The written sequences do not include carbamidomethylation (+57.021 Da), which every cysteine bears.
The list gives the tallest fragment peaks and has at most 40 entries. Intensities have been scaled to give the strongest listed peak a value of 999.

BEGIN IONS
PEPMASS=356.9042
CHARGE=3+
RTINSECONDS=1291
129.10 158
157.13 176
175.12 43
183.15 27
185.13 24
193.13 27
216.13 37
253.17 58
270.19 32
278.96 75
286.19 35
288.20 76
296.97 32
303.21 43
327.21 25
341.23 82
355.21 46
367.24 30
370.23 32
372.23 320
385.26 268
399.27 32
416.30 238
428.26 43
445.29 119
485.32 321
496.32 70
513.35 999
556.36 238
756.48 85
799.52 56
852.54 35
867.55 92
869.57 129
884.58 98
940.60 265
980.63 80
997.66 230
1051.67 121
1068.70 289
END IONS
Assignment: AIRSKPLRK, 0.99
Precursor error: -1.8 ppm
Share of listed intensity explained: 71%
Bond coverage: 7 of 8
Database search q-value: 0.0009
Species: Homo sapiens
Precursor neutral mass: 1067.691 Da
Fragment matches: y1-H2O at 129.10; a2 at 157.13; b2 at 185.13; internal-SK at 216.13; internal-IR at 270.19; y2-NH3 at 286.19; y2 at 303.21; b6^2 at 327.21; b3 at 341.23; internal-PLR at 367.24; internal-RSK at 372.23; y3-NH3 at 399.27; y3 at 416.30; b4 at 428.26; internal-IRSK at 485.32; y4-NH3 at 496.32; y4 at 513.35; b5 at 556.36; y7-NH3 at 867.55; y7 at 884.58; y8-NH3 at 980.63; y8 at 997.66; prec at 1068.70

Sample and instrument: Taxon: Homo sapiens. The peptides under study were measured in the absence of a protease digestion step. The mass spectrometer was Orbitrap Fusion Lumos.